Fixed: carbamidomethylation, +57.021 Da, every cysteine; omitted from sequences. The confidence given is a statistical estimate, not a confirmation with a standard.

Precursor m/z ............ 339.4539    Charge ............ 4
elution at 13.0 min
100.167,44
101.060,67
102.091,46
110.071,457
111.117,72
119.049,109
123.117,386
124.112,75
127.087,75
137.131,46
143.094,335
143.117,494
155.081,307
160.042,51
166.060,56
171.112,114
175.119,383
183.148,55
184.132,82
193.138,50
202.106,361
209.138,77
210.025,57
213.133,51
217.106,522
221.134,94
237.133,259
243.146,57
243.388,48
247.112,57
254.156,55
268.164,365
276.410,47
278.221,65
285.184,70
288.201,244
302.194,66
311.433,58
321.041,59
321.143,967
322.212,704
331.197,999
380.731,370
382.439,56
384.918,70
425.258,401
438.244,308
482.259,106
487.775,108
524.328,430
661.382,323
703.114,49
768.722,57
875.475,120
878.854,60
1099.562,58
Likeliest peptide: LPGLVDVHVHLR - 99%
Elemental formula: C62H103N19O15; Calculated mass: 1353.7881 Da; Mass error: -1.2 ppm; Share of listed intensity explained: 56%; Bond coverage: 9 of 11; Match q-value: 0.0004; Protein match: Multifunctional protein pyr1-3 (pyr1-3, P20054); Neutral mass: 1353.786 Da; Residues the ladder does not order: L1-G3
Labelled peaks:
mz,ion
175.12,y1 +R
288.20,y2 +L
425.26,y3 +H
213.13,y3^2
524.33,y4 +V
661.38,y5 +H
331.20,y5^2
221.13,y5^3
380.73,y6^2 +V
254.16,y6^3
875.48,y7 +D
438.24,y7^2
487.78,y8^2 +V
268.16,b3 +LPG
183.15,a2
127.09,int. PG-CO
143.12,int. GL-CO
155.08,int. PG
171.11,int. GL
209.14,int. VH-CO
237.13,int. VH
482.26,int. PGLVD
110.07,imm H

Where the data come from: Species in the dataset: Dictyostelium discoideum and Salmonella enterica subsp. enterica serovar Typhimurium str. 14028S. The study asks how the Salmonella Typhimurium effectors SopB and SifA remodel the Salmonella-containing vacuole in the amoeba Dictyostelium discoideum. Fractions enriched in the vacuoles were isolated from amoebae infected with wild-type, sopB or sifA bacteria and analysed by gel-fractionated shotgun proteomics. Experimental condition: fraction: gel slice 3. enzyme=trypsin. Spectra were acquired by HCD fragmentation; the instrument was Q Exactive.